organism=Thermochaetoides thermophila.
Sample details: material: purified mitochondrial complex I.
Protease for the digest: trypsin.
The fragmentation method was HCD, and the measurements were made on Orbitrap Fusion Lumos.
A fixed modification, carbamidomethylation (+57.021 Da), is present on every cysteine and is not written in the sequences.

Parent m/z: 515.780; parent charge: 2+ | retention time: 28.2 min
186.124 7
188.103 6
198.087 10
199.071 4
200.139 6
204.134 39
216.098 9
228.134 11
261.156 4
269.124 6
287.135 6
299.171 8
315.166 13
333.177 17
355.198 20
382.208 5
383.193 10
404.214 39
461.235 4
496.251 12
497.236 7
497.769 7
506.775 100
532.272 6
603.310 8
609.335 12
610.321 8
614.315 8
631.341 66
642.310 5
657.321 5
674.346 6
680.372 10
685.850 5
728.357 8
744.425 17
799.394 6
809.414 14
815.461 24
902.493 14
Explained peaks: {"204.134": "y2", "333.177": "y3", "404.214": "y4", "631.341": "y6", "744.425": "y7", "815.461": "y8", "902.493": "y9", "216.098": "b2", "287.135": "b3", "186.124": "y2-H2O", "315.166": "y3-H2O", "614.315": "y6-NH3", "198.087": "b2-H2O", "199.071": "b2-NH3", "269.124": "b3-H2O", "382.208": "b4-H2O", "383.193": "b4-NH3", "496.251": "b5-H2O", "497.236": "b5-NH3", "609.335": "b6-H2O", "610.321": "b6-NH3", "680.372": "b7-H2O", "809.414": "b8-H2O", "188.103": "a2", "506.775": "p-H2O++", "228.134": "IN internal", "299.171": "AIN internal"}
Ranked matches:
1. QSAINIAEGK (prob. 99%)
PTMs: none | Formula: C43H75N13O16 | Matched intensity: 84% | Bond coverage: 7 of 9 | Measured neutral mass: 1029.545 Da
Probably mixed in: KAADEAAAAAAAAAEGGK/3 at m/z 515.26, with b2 200.139, y3 261.156, y5 461.235, y6 532.272, y7 603.310, b7 657.321, y8 674.346, b8 728.357, b9 799.394